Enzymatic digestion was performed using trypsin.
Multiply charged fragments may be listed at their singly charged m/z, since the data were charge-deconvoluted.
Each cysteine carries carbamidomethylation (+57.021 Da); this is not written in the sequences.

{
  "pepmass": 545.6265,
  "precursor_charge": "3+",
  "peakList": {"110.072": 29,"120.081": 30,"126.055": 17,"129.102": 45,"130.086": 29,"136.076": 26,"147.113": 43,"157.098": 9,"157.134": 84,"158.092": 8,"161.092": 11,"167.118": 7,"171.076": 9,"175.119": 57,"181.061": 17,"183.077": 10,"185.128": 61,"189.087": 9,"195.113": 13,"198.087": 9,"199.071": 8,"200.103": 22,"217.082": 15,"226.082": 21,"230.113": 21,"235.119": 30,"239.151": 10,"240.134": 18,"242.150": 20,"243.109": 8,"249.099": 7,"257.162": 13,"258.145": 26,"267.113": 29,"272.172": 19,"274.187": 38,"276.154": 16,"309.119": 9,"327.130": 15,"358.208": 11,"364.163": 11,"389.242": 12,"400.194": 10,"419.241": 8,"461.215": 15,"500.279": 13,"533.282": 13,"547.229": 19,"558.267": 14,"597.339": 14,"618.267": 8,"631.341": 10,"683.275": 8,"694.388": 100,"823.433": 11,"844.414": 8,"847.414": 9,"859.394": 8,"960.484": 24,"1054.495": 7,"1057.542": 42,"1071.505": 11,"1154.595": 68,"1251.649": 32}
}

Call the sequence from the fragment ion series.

With a charge of 3+, the precursor at m/z 545.6265 amounts to 1633.858 Da as a neutral molecule.

We read the y series from the C-terminus, starting from water plus a proton (19.018):
y1 175.119: +156.101 = R
y2 274.187: +99.068 = V
y4 500.279: +226.092 = maybe E + P; order not shown
y5 597.339: +97.060 = P
y6 694.388: +97.049 = P
y7 823.433: +129.045 = E
y8 960.484: +137.051 = H
y9 1057.542: +97.058 = P
y10 1154.595: +97.053 = P
y11 1251.649: +97.054 = P
Whole peptide (MH+) minus the last y ion: 383.22 = a stretch of undetermined residues

What the steps support is <383.22>PPPHEPP<226.092>VR; they leave the rest open.

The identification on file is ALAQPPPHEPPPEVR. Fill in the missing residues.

383.22 = ALAQ (calculated 383.217)
226.092 = PE (calculated 226.095)
The peptide's calculated mass is 1633.858 Da.

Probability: 99%
Fragment annotation: 175.12 = y(1)+, 274.19 = y(2)+, 500.28 = y(4)+, 597.34 = y(5)+, 694.39 = y(6)+, 823.43 = y(7)+, 960.48 = y(8)+, 1057.54 = y(9)+, 1154.60 = y(10)+, 1251.65 = y(11)+, 185.13 = b(2)+, 158.09 = y(1)-NH3+, 257.16 = y(2)-NH3+, 167.12 = b(2)-H2O+, 157.13 = a(2)+, 195.11 = int. PP, 200.10 = int. AQ, 235.12 = int. PH, 364.16 = int. PHE, 461.22 = int. PPHE, 558.27 = int. PPPHE, 110.07 = H immonium